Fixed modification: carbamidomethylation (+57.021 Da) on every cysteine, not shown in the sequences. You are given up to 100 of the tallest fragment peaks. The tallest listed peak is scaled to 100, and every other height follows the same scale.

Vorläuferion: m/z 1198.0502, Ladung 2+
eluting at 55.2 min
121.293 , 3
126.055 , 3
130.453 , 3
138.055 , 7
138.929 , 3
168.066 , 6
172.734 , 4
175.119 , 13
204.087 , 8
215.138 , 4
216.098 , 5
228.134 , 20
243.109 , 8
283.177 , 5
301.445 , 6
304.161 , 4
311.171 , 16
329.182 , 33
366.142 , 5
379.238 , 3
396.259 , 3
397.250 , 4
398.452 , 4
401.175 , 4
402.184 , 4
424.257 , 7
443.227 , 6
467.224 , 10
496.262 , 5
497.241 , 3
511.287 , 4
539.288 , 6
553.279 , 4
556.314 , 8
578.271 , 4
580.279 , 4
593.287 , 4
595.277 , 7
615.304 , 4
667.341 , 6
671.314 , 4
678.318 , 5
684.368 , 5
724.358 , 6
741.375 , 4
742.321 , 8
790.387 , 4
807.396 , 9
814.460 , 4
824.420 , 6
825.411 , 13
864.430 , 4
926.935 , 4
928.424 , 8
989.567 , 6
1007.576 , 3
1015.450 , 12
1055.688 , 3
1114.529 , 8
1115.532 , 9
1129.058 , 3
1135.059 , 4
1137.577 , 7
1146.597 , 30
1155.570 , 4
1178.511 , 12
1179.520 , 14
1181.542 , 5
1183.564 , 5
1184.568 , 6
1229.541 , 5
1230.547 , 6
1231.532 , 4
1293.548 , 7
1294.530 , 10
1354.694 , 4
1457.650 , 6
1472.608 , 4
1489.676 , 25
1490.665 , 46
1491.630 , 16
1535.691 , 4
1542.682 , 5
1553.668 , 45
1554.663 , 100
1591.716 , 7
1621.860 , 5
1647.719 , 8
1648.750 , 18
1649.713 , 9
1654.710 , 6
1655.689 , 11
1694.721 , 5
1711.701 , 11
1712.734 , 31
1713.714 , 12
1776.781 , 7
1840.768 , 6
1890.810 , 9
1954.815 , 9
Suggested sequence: INTLNQGTPYDYSSVM(+15.99)QYER 0.99
Elemental formula: C103H155N27O37S
Theoretical neutral mass: 2394.0798 Da
Precursor mass error: +2.5 ppm
Explained intensity: 36%
Cleavages seen: 15 of 19
Source protein: Metalloendopeptidase (c6ast3, A0AB32TRG5)
Residues: 195-214
Neutral mass: 2394.086 Da
Order taken from the database: I1-N2, L4-N5, P9-Y10, S14-V15
Peak assignments:
175.119 y1
228.134 b2
304.161 y2
311.171 b3-H2O
329.182 b3
401.175 internal-NQGT
424.257 b4-H2O
443.227 internal-NTLN
467.224 y3
539.288 b5-NH3
556.314 b5
595.277 y4
667.341 b6-NH3
678.318 y5-CH4SO
684.368 b6
724.358 b7-NH3
741.375 b7
742.321 y5
824.420 b8-H2O
825.411 b8-NH3
928.424 y7
1015.450 y8
1178.511 y9
1179.520 y9 13C
1229.541 y10-CH4SO
1230.547 y10-CH4SO 13C
1293.548 y10
1553.668 y12
1647.719 y14-CH4SO
1654.710 y13
1694.721 y14-NH3
1711.701 y14

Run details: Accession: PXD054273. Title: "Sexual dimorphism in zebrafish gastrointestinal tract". The sample was obtained from Danio rerio. Recorded for this sample: material: gastrointestinal tract. Proteins were proteolysed with trypsin. The mass spectrometer used was Q Exactive HF, with HCD as the fragmentation method.